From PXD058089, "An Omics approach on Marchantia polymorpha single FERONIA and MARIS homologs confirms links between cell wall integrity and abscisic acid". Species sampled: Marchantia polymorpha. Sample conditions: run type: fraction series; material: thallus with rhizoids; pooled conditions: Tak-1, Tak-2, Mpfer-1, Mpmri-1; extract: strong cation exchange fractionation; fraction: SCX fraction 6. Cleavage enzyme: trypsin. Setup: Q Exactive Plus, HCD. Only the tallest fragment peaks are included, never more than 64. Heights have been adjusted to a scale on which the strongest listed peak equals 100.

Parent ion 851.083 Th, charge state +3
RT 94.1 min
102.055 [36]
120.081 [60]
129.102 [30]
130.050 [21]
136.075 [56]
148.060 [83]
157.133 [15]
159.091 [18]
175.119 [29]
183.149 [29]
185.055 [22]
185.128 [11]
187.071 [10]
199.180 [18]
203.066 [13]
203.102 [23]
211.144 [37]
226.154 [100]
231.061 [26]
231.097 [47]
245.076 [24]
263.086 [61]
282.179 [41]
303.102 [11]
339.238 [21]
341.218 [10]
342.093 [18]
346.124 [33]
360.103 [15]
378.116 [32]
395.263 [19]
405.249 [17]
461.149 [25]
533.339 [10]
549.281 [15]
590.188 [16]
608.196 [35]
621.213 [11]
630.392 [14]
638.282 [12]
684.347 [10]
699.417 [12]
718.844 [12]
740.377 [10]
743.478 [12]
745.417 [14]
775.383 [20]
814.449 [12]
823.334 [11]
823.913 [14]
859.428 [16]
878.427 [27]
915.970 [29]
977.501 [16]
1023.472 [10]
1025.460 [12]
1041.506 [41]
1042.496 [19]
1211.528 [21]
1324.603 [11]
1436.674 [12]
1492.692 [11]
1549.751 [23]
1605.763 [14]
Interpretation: LPKPPPIWGFDN(+0.98)GEPLAITEDDE (highly likely)
Monoisotopic mass: 2550.2166 Da
Explained intensity: 49%
Backbone bonds with an ion: 12 of 22
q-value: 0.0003
Source protein: 50S ribosomal protein 6, chloroplastic (Mp_4g21280, A0AAF6BC92)
Residues: 73-95
Taxon: Marchantia polymorpha
Stretches of unproven order: L1-P2, W8-E14, L16-A17, T19-E20
Interpreted peaks:
102.055 [36] [immonium E]
120.081 [60] [immonium F]
129.102 [30] [unassigned]
130.050 [21] [y1-H2O]
136.075 [56] [unassigned]
148.060 [83] [y1]
157.133 [15] [unassigned]
159.091 [18] [immonium W]
175.119 [29] [unassigned]
183.149 [29] [a2]
185.055 [22] [unassigned]
185.128 [11] [unassigned]
187.071 [10] [unassigned]
199.180 [18] [unassigned]
203.066 [13] [unassigned]
203.102 [23] [unassigned]
211.144 [37] [b2]
226.154 [100] [unassigned]
231.061 [26] [unassigned]
231.097 [47] [unassigned]
245.076 [24] [y2-H2O]
263.086 [61] [y2]
282.179 [41] [int. PLA]
303.102 [11] [unassigned]
339.238 [21] [b3]
341.218 [10] [unassigned]
342.093 [18] [unassigned]
346.124 [33] [int. TED]
360.103 [15] [y3-H2O]
378.116 [32] [y3]
395.263 [19] [int. PLAI]
405.249 [17] [int. PPPI]
461.149 [25] [int. TEDD]
533.339 [10] [b5]
549.281 [15] [unassigned]
590.188 [16] [y5-H2O]
608.196 [35] [y5]
621.213 [11] [unassigned]
630.392 [14] [b6]
638.282 [12] [unassigned]
684.347 [10] [unassigned]
699.417 [12] [unassigned]
718.844 [12] [unassigned]
740.377 [10] [unassigned]
743.478 [12] [b7]
745.417 [14] [unassigned]
775.383 [20] [b14(2+)]
814.449 [12] [unassigned]
823.334 [11] [unassigned]
823.913 [14] [b15(2+)]
859.428 [16] [unassigned]
878.427 [27] [unassigned]
915.970 [29] [b17(2+)]
977.501 [16] [unassigned]
1023.472 [10] [unassigned]
1025.460 [12] [unassigned]
1041.506 [41] [unassigned]
1042.496 [19] [unassigned]
1211.528 [21] [unassigned]
1324.603 [11] [unassigned]
1436.674 [12] [unassigned]
1492.692 [11] [unassigned]
1549.751 [23] [b14]
1605.763 [14] [unassigned]